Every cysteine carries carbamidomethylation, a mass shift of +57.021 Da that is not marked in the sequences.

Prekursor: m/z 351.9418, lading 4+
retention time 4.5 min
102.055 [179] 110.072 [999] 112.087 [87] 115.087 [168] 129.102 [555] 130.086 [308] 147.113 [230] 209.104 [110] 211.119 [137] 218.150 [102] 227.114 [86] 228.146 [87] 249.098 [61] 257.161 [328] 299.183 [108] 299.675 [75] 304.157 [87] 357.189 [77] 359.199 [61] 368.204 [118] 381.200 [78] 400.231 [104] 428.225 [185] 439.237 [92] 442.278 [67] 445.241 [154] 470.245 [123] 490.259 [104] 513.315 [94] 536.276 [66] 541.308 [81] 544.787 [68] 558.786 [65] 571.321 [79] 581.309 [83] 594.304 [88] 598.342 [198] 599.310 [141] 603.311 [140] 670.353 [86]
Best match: AARELEHSRHAK (0.98)
PTMs: none
Calculated monoisotopic mass: 1403.7382 Da
Precursor error: -0.1 ppm
Explained intensity: 74%
Cleavages seen: 8 of 11
Source protein: ATPase family AAA domain-containing protein 3A (Atad3a, Q925I1)
Protein positions: 60-71
Species: Mus musculus
Assigned peaks:
m/z 147.113: y1
m/z 218.150: y2
m/z 598.342: y5
m/z 299.675: y5²⁺
m/z 368.204: y6²⁺
m/z 445.241: y11³⁺
m/z 299.183: b3
m/z 428.225: b4
m/z 541.308: b5
m/z 670.353: b6
m/z 594.304: b10²⁺
m/z 129.102: y1-H2O
m/z 130.086: y1-NH3
m/z 581.309: y5-NH3
m/z 359.199: y6-H2O²⁺
m/z 544.787: y9-H2O²⁺
m/z 115.087: a2
m/z 400.231: a4
m/z 513.315: a5
m/z 209.104: int(HA)
m/z 228.146: int(AR)
m/z 357.189: int(ARE)
m/z 381.200: int(HSR)
m/z 102.055: immonium E
m/z 110.072: immonium H
m/z 112.087: immonium R-NH3

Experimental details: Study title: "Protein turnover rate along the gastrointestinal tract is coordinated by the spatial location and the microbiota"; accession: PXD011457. Source species: Mus musculus. Recorded for this sample: fraction: SAX fraction pH 11. Digested with trypsin. Which fragmentation method? HCD.